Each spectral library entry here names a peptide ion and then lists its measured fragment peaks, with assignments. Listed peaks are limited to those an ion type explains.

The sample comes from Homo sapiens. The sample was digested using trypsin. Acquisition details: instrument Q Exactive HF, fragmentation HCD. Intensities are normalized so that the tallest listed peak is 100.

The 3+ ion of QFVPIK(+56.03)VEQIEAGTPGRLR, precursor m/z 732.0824
175.120 11 y1
248.140 13 a2
258.124 14 b2-18
259.106 3 b2-17
276.135 12 b2
357.192 8 b3-18
358.180 4 b3-17
375.203 13 b3
395.267 7 int. PIK(+56.03)
414.242 2 y8^2
581.349 2 y5-17
599.347 2 y11^2
607.352 16 y16^3
663.865 8 y12^2
713.398 11 y13^2
726.083 11 p-18^3
751.445 2 b6-18
805.458 22 y14^2
827.488 2 y8
861.997 6 y15^2
862.503 7 y15^2 isotope
901.524 5 y16-18^2
910.525 100 y16^2
938.514 2 y9-18
960.060 19 y17^2
1309.695 2 y12-17
Reliability: 0.90